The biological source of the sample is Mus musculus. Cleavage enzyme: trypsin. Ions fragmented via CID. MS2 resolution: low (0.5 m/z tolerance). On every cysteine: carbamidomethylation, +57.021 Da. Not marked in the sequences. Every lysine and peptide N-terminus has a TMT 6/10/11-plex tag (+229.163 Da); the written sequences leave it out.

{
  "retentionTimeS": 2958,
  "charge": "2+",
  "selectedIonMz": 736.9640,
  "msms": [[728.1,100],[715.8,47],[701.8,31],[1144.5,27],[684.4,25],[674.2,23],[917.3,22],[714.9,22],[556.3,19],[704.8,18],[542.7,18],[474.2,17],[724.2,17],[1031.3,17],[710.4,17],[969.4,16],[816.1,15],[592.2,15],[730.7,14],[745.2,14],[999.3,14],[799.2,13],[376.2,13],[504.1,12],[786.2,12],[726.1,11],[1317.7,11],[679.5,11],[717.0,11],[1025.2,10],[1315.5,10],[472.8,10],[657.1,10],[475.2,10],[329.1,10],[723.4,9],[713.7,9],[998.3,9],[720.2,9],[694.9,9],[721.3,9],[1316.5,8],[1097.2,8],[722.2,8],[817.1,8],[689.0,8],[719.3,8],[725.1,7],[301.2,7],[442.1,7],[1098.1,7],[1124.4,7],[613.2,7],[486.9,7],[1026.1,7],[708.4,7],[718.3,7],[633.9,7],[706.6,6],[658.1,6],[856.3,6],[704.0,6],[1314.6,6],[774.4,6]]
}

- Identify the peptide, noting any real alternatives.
  VLNTAAGIQK, probability 99%

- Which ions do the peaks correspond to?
  376.2 y_1 | 504.1 y_2 | 674.2 y_4 | 745.2 y_5 | 816.1 y_6 | 917.3 y_7 | 1031.3 y_8 | 1144.5 y_9 | 329.1 b_1 | 442.1 b_2 | 556.3 b_3 | 657.1 b_4 | 799.2 b_6 | 856.3 b_7 | 969.4 b_8 | 301.2 a_1 | 817.1 y_6 isotope

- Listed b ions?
  b1, b2, b3, b4, b6, b7 and b8.

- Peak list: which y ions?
  y1, y2, y4, y5, y6, y7, y8 and y9.

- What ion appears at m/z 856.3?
  The ion observed at m/z 856.3 is b_7. It represents the first 7 residues (VLNTAAG), charge 1+.

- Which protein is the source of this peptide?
  Zinc finger protein 704 (Znf704, Q9ERQ3), residues 356 to 365; the same sequence is also encoded elsewhere (other genes: 1).